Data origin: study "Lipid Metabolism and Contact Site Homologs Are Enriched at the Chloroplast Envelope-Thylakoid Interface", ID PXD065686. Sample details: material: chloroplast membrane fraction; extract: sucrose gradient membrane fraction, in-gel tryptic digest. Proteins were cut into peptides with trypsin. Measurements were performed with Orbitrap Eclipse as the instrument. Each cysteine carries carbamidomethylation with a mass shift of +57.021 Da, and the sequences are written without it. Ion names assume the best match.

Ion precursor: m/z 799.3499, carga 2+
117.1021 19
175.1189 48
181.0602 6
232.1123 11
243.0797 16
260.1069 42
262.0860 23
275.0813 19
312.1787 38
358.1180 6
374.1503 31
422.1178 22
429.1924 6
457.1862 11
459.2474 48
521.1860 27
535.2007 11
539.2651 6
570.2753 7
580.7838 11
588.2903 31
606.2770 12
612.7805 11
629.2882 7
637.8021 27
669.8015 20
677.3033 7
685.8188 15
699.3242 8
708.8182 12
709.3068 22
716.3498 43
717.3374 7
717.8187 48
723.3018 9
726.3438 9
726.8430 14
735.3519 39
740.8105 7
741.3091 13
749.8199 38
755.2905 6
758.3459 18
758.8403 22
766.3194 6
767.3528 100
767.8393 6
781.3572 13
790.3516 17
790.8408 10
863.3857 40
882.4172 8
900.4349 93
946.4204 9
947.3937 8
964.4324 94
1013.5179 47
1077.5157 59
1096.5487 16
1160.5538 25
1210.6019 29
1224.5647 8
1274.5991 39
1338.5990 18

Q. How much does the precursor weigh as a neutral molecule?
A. Computed: 1596.685 Da. Method: (m/z − 1.00728) × 2.

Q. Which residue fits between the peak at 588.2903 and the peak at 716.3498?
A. A gap of 128.0595 fits glutamine (Q), residue mass 128.0586.

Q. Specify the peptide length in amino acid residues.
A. The peptide is 12 residues long.

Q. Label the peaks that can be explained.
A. {"175.1189": "y(1)", "312.1787": "y(2)", "459.2474": "y(3)", "588.2903": "y(4)", "716.3498": "y(5)", "863.3857": "y(6)", "964.4324": "y(7)", "1077.5157": "y(8)", "539.2651": "y(8)++", "612.7805": "y(9)++", "1338.5990": "y(10)", "669.8015": "y(10)++", "749.8199": "y(11)++", "260.1069": "b(2)", "374.1503": "b(3)", "521.1860": "b(4)", "570.2753": "y(4)-H2O", "699.3242": "y(5)-NH3", "900.4349": "y(7)-CH4SO", "946.4204": "y(7)-H2O", "1013.5179": "y(8)-CH4SO", "1160.5538": "y(9)-CH4SO", "580.7838": "y(9)-CH4SO++", "1274.5991": "y(10)-CH4SO", "637.8021": "y(10)-CH4SO++", "717.8187": "y(11)-CH4SO++", "740.8105": "y(11)-H2O++", "741.3091": "y(11)-NH3++", "457.1862": "b(4)-CH4SO", "232.1123": "a(2)", "767.3528": "precursor-CH4SO++", "790.3516": "precursor-H2O++", "790.8408": "precursor-NH3++", "262.0860": "internal NM[+15.9949]", "275.0813": "internal CN", "422.1178": "internal CNM[+15.9949]", "535.2007": "internal CNM[+15.9949]L"}

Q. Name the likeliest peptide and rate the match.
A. VCNM[+15.9949]LTM[+15.9949]QEFHR
Confidence: very high, 99%

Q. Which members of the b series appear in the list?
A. b2, b3 and b4.